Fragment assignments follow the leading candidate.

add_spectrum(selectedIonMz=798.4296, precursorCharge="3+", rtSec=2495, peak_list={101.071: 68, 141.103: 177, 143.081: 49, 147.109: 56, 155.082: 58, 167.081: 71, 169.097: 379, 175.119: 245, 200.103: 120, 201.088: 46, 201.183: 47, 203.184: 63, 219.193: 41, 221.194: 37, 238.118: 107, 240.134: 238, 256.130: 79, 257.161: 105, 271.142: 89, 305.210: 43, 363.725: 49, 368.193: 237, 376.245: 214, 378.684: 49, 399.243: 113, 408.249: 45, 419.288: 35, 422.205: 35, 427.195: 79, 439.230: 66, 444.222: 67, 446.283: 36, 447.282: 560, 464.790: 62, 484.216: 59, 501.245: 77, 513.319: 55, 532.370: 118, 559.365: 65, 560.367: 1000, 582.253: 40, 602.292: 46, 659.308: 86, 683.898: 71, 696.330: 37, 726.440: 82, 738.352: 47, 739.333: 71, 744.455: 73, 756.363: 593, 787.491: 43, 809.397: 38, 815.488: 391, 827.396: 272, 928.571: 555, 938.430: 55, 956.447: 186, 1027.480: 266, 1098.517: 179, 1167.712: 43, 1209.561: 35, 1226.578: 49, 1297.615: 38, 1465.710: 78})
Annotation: 175.119 -> y1 +R | 444.222 -> y4 +PGD | 501.245 -> y5 +G | 602.292 -> y6 +T | 659.308 -> y7 +G | 756.363 -> y8 +P | 378.684 -> y8(2+) | 827.396 -> y9 +A | 956.447 -> y10 +E | 1027.480 -> y11 +A | 1098.517 -> y12 +A | 1226.578 -> y13 +Q | 1297.615 -> y14 +A | 1465.710 -> y16 +PA | 376.245 -> b1 +(+304.21)-A | 447.282 -> b2 +A | 560.367 -> b3 +I | 744.455 -> b5 +PS | 815.488 -> b6 +A | 928.571 -> b7 +L | 1167.712 -> b10 +PAA | 427.195 -> y4-NH3 | 484.216 -> y5-NH3 | 738.352 -> y8-H2O | 739.333 -> y8-NH3 | 809.397 -> y9-H2O | 938.430 -> y10-H2O | 1209.561 -> y13-NH3 | 726.440 -> b5-H2O | 419.288 -> a2 | 532.370 -> a3 | 141.103 -> internal PA-CO | 143.081 -> internal AA | 155.082 -> internal PG | 169.097 -> internal PA | 200.103 -> internal AQ | 201.088 -> internal AE | 238.118 -> internal PSA-H2O | 240.134 -> internal PAA | 256.130 -> internal PSA | 271.142 -> internal AAQ | 368.193 -> internal PAAQ | 439.230 -> internal PAAQA | 101.071 -> imm. Q | 305.210 -> whole tag
Top candidate: (+304.21)-AAIPSALPAAQAAEAPGTGPGDR, confident
Chemical formula: C96[13C]7H169N30[15N]O34
Theoretical neutral mass: 2392.2653 Da
Bond coverage: 18 of 22
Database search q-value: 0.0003

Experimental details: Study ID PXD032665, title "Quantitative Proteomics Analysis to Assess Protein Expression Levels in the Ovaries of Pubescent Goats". The sample under study is from Capra hircus. Ovarian proteins extracted, trypsin digested, iTRAQ labelled and pooled; Easy-nLC 1200 C18 nano-LC (60 min gradient) coupled to Orbitrap Exploris 480, nano-ESI positive, data-dependent acquisition with HCD. Enzyme used for proteolysis: trypsin.